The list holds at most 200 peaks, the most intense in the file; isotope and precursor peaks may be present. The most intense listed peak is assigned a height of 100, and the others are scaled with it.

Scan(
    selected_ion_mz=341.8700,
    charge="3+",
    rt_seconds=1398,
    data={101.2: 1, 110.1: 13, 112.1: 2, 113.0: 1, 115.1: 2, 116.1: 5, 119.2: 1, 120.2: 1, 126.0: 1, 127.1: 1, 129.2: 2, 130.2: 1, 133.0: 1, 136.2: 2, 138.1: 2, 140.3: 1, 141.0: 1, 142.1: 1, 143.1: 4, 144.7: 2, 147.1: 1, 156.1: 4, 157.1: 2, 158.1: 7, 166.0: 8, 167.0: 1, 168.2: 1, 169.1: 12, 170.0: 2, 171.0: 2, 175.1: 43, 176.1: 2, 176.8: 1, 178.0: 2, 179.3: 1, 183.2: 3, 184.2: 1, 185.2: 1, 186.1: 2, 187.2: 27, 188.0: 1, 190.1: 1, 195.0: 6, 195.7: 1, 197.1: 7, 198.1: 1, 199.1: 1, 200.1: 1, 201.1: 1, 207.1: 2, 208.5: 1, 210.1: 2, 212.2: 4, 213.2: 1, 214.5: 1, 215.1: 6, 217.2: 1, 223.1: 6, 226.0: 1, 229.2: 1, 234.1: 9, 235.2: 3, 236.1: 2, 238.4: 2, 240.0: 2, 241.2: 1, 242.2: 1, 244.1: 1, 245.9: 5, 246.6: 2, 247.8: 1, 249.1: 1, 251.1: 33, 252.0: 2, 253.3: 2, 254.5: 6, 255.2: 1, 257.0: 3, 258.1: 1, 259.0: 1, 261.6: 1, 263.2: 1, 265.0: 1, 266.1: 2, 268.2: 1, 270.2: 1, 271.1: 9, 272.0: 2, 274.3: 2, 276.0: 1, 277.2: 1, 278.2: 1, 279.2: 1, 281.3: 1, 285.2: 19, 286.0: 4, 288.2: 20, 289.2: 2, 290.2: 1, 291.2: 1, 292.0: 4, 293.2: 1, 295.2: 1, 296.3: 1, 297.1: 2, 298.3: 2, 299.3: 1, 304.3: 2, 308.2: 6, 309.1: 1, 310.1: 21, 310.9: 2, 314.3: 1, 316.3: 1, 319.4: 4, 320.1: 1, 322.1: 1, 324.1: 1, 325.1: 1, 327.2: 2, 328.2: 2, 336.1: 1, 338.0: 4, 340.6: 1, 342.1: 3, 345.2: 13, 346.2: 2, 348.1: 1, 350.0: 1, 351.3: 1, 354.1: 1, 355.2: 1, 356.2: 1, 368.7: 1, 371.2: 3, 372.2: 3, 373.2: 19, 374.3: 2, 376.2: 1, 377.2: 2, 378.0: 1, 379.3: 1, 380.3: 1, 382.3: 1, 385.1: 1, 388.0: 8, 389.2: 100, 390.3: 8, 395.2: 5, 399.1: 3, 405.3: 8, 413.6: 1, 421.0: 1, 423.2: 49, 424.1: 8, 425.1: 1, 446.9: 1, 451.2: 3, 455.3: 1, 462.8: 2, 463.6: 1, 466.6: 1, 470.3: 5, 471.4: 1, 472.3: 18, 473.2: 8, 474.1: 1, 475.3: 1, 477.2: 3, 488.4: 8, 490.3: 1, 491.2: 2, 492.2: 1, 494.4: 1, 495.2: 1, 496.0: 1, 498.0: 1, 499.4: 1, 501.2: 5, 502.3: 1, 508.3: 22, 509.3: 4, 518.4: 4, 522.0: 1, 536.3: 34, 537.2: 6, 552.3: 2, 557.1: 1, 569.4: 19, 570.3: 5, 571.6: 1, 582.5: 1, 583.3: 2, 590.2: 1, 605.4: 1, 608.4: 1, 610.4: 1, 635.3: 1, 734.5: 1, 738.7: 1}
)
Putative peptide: LHGDLVTIR (confident, 99%)
Modified residues: none
Chemical formula: C45H78N14O13
Neutral mass: 1022.588 Da
Order taken from the database: L1-H2
Labelled peaks: 110.1 is imm. H; 158.1 is y(1)-17; 175.1 is y(1); 223.1 is a(2); 234.1 is b(2)-17; 251.1 is b(2); 271.1 is y(2)-17; 288.2 is y(2); 308.2 is b(3); 371.2 is y(3)-18; 372.2 is y(3)-17; 389.2 is y(3); 390.3 is y(3) M+1; 423.2 is b(4); 424.1 is b(4) M+1; 488.4 is y(4); 508.3 is a(5); 536.3 is b(5); 537.2 is b(5) M+1

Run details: Sampled organism(s): Homo sapiens. Conditions of this sample: material: skeletal muscle biopsy; clinical group: healthy (no neuromuscular disorder); extract: whole tissue protein lysate, tryptic digest. Protein cleavage by trypsin. Note that the data were acquired on Orbitrap Fusion Lumos with HCD fragmentation. Fragment masses are of low resolution, good to about 0.5 m/z.